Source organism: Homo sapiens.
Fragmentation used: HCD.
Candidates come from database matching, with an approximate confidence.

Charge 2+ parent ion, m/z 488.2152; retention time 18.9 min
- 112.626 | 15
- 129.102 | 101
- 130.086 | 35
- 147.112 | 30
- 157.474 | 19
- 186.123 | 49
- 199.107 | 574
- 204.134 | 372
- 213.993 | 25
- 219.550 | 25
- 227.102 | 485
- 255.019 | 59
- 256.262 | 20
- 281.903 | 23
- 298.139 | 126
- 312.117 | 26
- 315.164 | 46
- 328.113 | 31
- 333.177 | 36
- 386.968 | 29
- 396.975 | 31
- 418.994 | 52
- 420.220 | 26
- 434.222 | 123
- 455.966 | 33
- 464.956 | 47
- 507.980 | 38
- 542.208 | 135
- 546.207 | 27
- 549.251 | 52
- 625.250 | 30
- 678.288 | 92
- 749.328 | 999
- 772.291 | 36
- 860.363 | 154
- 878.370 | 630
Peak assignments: 129.102 y1-H2O | 130.086 y1-NH3 | 147.112 y1 | 186.123 y2-H2O | 199.107 a2 | 204.134 y2 | 227.102 b2 | 298.139 b3 | 315.164 y3-H2O | 333.177 y3 | 434.222 y4 | 542.208 b5 | 549.251 y5 | 625.250 b6-H2O | 678.288 y6 | 749.328 y7 | 772.291 b7 | 860.363 y8-H2O | 878.370 y8
Putative IDs:
1) PEAEDTEGK (confident, 99%)
Modified residues: none; Molecular formula: C39H62N10O19; Precursor error: -3.5 ppm; Share of listed intensity explained: 89%; Cleavages seen: 8 of 8; From protein: Glucocorticoid modulatory element-binding protein 1 (GMEB1, Q9Y692); Position in protein: 530-538; Stretches of unproven order: none